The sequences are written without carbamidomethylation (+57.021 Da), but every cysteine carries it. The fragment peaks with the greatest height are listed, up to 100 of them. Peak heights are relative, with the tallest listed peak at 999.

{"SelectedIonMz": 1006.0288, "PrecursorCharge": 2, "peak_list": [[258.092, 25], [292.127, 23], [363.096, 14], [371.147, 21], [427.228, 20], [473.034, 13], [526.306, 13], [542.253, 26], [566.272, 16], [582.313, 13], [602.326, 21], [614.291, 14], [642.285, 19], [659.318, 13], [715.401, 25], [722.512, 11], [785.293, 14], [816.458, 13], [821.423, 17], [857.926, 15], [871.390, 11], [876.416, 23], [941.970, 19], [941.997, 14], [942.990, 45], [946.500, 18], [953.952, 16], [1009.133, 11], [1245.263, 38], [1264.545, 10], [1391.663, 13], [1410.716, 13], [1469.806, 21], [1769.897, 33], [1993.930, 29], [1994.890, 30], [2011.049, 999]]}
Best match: KNPSDPSVAGLETIPTATGR
Certainty: highly likely
Monoisotopic mass: 2010.0382 Da
Precursor error: +2.4 ppm
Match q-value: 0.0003
Protein: Delta(14)-sterol reductase TM7SF2 (Tm7sf2, Q71KT5)
Order not shown by the fragments: N2-S4, P6-E12, P15-R20
Fragment annotation: 2011.049 = parent, 542.253 = b5, 715.401 = y7, 1469.806 = y15, 602.326 = y6, 427.228 = b4, 941.970 = y19^2, 816.458 = y8

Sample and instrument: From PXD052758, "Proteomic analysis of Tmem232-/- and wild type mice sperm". Sample source (organism): Mus musculus. Conditions of this sample: material: sperm from caudal epididymis; time: 8 weeks old; multiplexed genotypes: Tmem232 knockout and wild type. Proteins were cut into peptides with trypsin. For these measurements the instrument was timsTOF Pro. Where isotope peaks gave a fragment's charge, it was converted to its singly charged m/z.